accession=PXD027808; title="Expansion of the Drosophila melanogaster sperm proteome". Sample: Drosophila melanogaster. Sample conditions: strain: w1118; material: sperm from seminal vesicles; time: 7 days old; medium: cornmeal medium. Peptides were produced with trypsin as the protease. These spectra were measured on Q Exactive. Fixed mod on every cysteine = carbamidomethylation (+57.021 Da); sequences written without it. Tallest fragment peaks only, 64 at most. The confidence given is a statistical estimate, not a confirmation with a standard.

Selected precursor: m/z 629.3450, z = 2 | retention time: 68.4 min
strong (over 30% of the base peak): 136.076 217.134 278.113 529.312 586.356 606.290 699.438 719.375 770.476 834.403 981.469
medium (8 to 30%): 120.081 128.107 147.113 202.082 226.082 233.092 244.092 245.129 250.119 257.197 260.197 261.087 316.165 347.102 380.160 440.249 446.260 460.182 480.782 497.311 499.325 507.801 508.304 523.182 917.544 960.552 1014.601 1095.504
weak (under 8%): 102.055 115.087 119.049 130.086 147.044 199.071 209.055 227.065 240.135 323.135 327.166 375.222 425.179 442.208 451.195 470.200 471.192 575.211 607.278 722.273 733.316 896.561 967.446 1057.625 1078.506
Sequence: ENPFAISPAALK
Est. probability: 99%
Modifications: none
Formula: C58H92N14O17
Theoretical neutral mass: 1256.6765 Da
Explained intensity: 39%
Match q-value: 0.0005
Species: Drosophila melanogaster
Precursor neutral mass: 1256.675 Da
Ions assigned:
147.113  y1
260.197  y2
499.325  y5
586.356  y6
699.438  y7
770.476  y8
917.544  y9
1014.601  y10
507.801  y10++
244.092  b2
130.086  y1-NH3
226.082  b2-H2O
227.065  b2-NH3
323.135  b3-H2O
470.200  b4-H2O
981.469  b10-NH3
102.055  a1
240.135  internal-PAA
316.165  internal-PFA
327.166  internal-SPAA
120.081  immonium F
Probably mixed in: YNFDICADLK, 2+, precursor 629.79. Ions: b2 278.113, y3 375.222, b3 425.179, y4 446.260, y5 606.290, y6 719.375, y7 834.403